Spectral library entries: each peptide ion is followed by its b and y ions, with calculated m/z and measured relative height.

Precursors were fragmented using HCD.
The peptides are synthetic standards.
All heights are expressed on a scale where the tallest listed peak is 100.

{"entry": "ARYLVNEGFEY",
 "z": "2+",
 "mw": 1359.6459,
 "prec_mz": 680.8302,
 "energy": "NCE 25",
 "mzs": [182.081,228.146,311.124,391.209,423.727,452.238,458.192,504.293,515.214,525.772,590.293,603.361,644.256,717.404,758.299,846.447,857.368,903.468,1050.537,1179.579],
 "intensities": [43,4,19,2,5,17,5,16,3,10,10,45,4,21,8,34,2,75,100,55],
 "label": ["y1","b2","y2","b3","b7^2","b8^2","y3","b4","y4","b9^2","b10^2","b5","y5","b6","y6","b7","y7","b8","b9","b10"]}

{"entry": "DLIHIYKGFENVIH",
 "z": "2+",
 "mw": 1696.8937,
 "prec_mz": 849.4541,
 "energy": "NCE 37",
 "mzs": [156.077,229.118,269.161,342.202,368.229,479.261,482.272,592.345,611.315,665.843,678.857,755.409,758.383,815.405,883.504,940.525,943.500,1087.594,1106.563,1216.636,1219.647,1330.679,1429.747],
 "intensities": [100,13,22,2,2,53,4,23,1,3,2,8,1,5,2,2,4,1,7,2,3,2,1],
 "label": ["y1","b2","y2","b3","y3","b4","y4","b5","y5","b11^2","y11^2","b6","y6","y7","b7","b8","y8","b9","y9","b10","y10","b11","b12"]}

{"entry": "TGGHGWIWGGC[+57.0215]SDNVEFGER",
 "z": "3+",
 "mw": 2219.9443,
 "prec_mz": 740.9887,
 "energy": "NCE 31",
 "mzs": [159.076,175.119,353.157,361.183,410.178,448.214,505.236,508.251,596.258,637.294,709.342,736.362,850.405,895.421,952.442,965.432,1009.464,1052.464,1212.495,1269.516,1326.538],
 "intensities": [4,27,4,38,11,4,3,57,37,100,81,33,31,28,15,33,18,44,10,5,14],
 "label": ["b2","y1","b4","y3","b5","b8^2","b10^2","y4","b6","y5","b7","y6","y7","b8","b9","y8","b10","y9","y10","y11","y12"]}

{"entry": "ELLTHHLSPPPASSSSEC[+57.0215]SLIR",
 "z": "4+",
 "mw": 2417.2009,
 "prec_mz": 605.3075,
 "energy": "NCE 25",
 "mzs": [175.119,243.134,288.203,324.679,375.873,389.200,401.287,408.224,431.903,432.716,460.914,466.253,476.232,488.319,514.780,519.748,563.306,611.833,647.351,648.350,690.867,734.383,744.362,777.392,777.899,821.415,844.468,864.424,885.936,931.500,951.456,1009.468,1038.488,1066.010],
 "intensities": [24,15,20,19,3,7,8,8,5,14,7,12,12,36,8,5,15,7,64,100,27,10,3,49,7,7,8,47,12,32,15,3,7,3],
 "label": ["y1","b2","y2","y5^2","b10^3","y6^2","y3","b11^3","b12^3","y7^2","b13^3","b8^2","y8^2","y4","b9^2","y9^2","b10^2","b11^2","b12^2","y5","b13^2","b14^2","y14^2","y6","b15^2","b16^2","b7","y7","b17^2","b8","y8","b19^2","y9","b20^2"]}

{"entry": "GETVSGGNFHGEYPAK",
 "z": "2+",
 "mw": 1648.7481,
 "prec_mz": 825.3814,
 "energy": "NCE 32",
 "mzs": [147.113,187.071,218.150,288.119,315.203,387.187,474.219,474.732,478.266,531.754,560.265,588.775,607.309,632.291,664.330,681.826,702.305,716.810,732.349,801.389,849.374,948.457,986.433,1043.454,1062.500,1119.522,1172.497,1176.543,1263.575,1335.560,1362.644,1463.691,1503.650],
 "intensities": [20,47,13,78,76,6,4,1,29,2,4,12,4,37,43,13,2,1,12,32,3,14,14,5,7,14,16,49,100,18,13,5,3],
 "label": ["y1","b2","y2","b3","y3","b4","b5","y8^2","y4","y9^2","y10^2","y11^2","y5","y12^2","y6","y13^2","b8","b14^2","y14^2","y7","b9","y8","b10","b11","y9","y10","b12","y11","y12","b13","y13","y14","b15"]}

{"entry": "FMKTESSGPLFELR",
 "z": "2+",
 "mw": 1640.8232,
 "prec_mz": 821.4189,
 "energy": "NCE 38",
 "mzs": [175.119,279.116,288.203,508.259,564.314,682.364,774.451,831.472,918.504,1005.536,1134.579,1235.627,1363.722],
 "intensities": [69,8,38,10,10,5,10,37,48,89,58,100,23],
 "label": ["y1","b2","y2","b4","y4","y12^2","y6","y7","y8","y9","y10","y11","y12"]}

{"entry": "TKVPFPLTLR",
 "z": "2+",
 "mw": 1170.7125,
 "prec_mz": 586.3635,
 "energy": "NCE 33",
 "mzs": [175.119,230.150,300.197,329.218,422.258,471.792,599.388,746.456,843.509,942.577],
 "intensities": [2,24,1,29,3,2,11,4,100,18],
 "label": ["y1","b2","y5^2","b3","y7^2","y8^2","y5","y6","y7","y8"]}

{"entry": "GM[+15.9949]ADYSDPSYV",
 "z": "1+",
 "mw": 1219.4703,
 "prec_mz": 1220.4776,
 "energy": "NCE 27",
 "mzs": [205.064,276.101,281.150,368.182,391.128,465.234,554.192,580.261,641.224,667.293,756.250,830.357,853.303,940.335,1016.421,1103.399],
 "intensities": [11,10,12,5,23,100,35,20,10,5,51,8,6,15,4,33],
 "label": ["b2","b3","y2","y3","b4","y4","b5","y5","b6","y6","b7","y7","b8","b9","y9","b10"]}

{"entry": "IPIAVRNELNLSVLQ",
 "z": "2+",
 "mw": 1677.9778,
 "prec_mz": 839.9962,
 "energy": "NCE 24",
 "mzs": [147.076,211.144,260.160,324.228,359.229,395.265,446.261,447.264,494.334,559.345,560.827,617.369,650.435,660.885,673.388,710.420,766.962,783.454,786.472,893.520,1006.604,1120.647,1185.659,1233.731,1284.727,1320.763,1355.764,1419.832,1468.848,1532.916],
 "intensities": [44,6,100,4,12,4,18,2,2,6,17,21,4,39,6,34,37,5,2,5,11,11,2,21,2,15,4,54,2,16],
 "label": ["y1","b2","y2","b3","y3","b4","y4","b8^2","b5","y5","b10^2","b11^2","b6","b12^2","y6","b13^2","b14^2","y14^2","y7","b8","b9","b10","y10","b11","y11","b12","y12","b13","y13","b14"]}

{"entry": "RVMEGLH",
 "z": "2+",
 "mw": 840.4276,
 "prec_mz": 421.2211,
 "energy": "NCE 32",
 "mzs": [156.077,256.177,269.161,326.182,387.217,516.260,573.281,586.265,686.365],
 "intensities": [100,1,3,2,2,11,37,2,35],
 "label": ["y1","b2","y2","y3","b3","b4","b5","y5","b6"]}

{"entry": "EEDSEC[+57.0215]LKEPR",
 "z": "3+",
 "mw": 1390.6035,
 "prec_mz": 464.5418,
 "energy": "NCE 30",
 "mzs": [175.119,259.092,265.158,272.172,321.700,401.214,401.716,466.237,509.753,529.309,567.266,631.788,642.393,802.424,931.467],
 "intensities": [12,2,5,100,3,22,38,26,57,30,88,6,19,16,3],
 "label": ["y1","b2","y4^2","y2","y5^2","y3","y6^2","y7^2","y8^2","y4","y9^2","y10^2","y5","y6","y7"]}

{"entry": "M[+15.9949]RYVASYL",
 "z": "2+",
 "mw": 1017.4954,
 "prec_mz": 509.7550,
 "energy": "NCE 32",
 "mzs": [132.102,283.641,295.165,304.144,319.160,362.676,382.197,467.207,566.276,637.313,724.345,887.408],
 "intensities": [44,2,32,3,4,5,1,5,23,38,100,37],
 "label": ["y1","b4^2","y2","b2","b5^2","b6^2","y3","b3","b4","b5","b6","b7"]}